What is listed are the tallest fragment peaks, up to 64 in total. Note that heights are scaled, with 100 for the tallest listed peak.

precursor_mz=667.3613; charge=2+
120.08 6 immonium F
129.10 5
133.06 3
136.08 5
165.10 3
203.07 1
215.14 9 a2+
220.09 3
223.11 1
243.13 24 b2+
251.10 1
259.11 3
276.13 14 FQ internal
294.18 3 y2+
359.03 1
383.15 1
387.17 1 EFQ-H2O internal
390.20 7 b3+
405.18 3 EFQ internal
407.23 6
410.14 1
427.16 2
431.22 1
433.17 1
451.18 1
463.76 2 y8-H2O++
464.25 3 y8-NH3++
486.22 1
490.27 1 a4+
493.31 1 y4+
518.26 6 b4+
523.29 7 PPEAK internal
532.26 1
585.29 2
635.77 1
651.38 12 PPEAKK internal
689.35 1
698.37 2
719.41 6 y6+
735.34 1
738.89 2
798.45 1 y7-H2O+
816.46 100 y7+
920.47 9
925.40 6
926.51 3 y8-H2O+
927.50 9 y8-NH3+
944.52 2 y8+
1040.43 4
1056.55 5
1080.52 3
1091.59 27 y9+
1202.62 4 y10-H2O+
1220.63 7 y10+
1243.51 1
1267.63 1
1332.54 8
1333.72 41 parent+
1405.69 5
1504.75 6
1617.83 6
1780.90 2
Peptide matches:
1) IEFQPPEAKKF (99%)
Mods: none; Elemental formula: C64H96N14O17; Calculated mass: 1332.7078 Da; Cleavages seen: 7 of 10; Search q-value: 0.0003; Protein match: (E3-independent) E2 ubiquitin-conjugating enzyme (UBE2O, Q9C0C9); Position in protein: 944-954; Organism: Homo sapiens; Residues the ladder does not order: P6-E7, A8-K9, K10-F11

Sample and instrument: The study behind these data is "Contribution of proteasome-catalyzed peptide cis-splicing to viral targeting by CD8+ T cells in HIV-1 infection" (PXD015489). Derived from Homo sapiens. Recorded for this sample: strain: C8166; material: T cell line cells; treatment: uninfected; extract: HLA class I-bound peptides (W6/32 immunoprecipitation). These are peptides measured without any protease digest. The instrument was Orbitrap Fusion Lumos.